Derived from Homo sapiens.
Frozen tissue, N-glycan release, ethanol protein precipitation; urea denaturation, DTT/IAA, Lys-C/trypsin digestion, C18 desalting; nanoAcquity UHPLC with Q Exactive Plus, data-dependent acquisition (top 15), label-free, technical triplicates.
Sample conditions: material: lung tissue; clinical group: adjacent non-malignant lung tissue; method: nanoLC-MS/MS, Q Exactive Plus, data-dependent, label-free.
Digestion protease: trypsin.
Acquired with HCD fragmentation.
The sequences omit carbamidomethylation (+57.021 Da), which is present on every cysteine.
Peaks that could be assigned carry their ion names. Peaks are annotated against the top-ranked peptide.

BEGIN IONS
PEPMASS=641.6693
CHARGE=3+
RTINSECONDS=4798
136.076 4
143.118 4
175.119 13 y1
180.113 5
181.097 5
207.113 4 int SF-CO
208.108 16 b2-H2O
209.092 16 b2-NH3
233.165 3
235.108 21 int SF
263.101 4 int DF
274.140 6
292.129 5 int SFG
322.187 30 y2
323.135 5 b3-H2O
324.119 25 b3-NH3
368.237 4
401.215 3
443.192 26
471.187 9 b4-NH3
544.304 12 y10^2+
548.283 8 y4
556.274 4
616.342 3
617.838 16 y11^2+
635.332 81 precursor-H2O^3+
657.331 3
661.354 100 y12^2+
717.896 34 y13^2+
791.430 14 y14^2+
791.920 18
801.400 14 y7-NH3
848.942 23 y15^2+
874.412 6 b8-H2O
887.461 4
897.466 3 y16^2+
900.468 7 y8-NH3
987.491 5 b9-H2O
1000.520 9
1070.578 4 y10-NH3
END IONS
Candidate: QPDFISFGLVGGRPEFR picked at isotope +1 (90%)
Molecular formula: C89H132N24O24
Matched intensity: 83%
Bonds covered: 10 of 16
Protein match: Basement membrane-specific heparan sulfate proteoglycan core protein (HSPG2, P98160)
Residues: 3720-3736
Organism: Homo sapiens
Order not shown by the fragments: G8-R13, P14-E15